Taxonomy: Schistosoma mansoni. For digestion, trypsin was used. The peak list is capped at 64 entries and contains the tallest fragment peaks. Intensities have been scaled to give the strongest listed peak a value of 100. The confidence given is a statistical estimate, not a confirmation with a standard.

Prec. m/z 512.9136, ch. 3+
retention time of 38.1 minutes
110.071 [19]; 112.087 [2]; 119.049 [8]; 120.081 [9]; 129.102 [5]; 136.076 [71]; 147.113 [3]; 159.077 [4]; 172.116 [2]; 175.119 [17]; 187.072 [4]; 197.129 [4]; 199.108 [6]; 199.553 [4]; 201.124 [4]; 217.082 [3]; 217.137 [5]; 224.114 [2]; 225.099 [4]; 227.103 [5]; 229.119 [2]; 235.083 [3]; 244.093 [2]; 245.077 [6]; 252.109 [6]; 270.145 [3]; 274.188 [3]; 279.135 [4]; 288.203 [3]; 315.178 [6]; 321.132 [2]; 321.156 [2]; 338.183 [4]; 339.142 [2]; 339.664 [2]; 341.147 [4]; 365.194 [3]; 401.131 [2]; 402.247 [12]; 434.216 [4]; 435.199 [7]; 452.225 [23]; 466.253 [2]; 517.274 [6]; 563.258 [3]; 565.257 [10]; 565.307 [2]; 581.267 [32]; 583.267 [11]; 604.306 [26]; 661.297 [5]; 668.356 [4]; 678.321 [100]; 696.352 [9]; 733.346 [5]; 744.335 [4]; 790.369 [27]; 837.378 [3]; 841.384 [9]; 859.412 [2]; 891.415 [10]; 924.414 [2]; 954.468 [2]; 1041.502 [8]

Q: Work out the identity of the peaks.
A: 175.119 = y1, 338.183 = y2, 452.225 = y3, 581.267 = y4, 678.321 = y5, 339.664 = y5^2, 841.384 = y6, 954.468 = y7, 1041.502 = y8, 583.267 = b5, 696.352 = b6, 859.412 = b7, 321.156 = y2-NH3, 434.216 = y3-H2O, 435.199 = y3-NH3, 563.258 = y4-H2O, 661.297 = y5-NH3, 565.257 = b5-H2O, 217.137 = a2, 668.356 = a6, 199.108 = int PE-CO, 201.124 = int SL, 224.114 = int NH-CO, 225.099 = int HS, 227.103 = int PE, 244.093 = int EN, 252.109 = int NH, 321.132 = int NHS-H2O, 339.142 = int NHS, 341.147 = int PEN, 365.194 = int LNH, 110.071 = Imm-H, 112.087 = Imm-R-NH3, 136.076 = Imm-Y

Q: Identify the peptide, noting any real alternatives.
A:
- MLNHSLYPENYR, 99%

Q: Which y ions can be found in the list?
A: y1, y2, y3, y4, y5, y6, y7 and y8.

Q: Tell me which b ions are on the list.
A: b5, b6 and b7.

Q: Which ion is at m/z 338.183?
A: Identity of m/z 338.183: y2 - the last 2 residues (YR), charge 1+.

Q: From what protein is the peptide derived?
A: Nuclear transport factor 2 (Q15ES0), residues 1 to 12.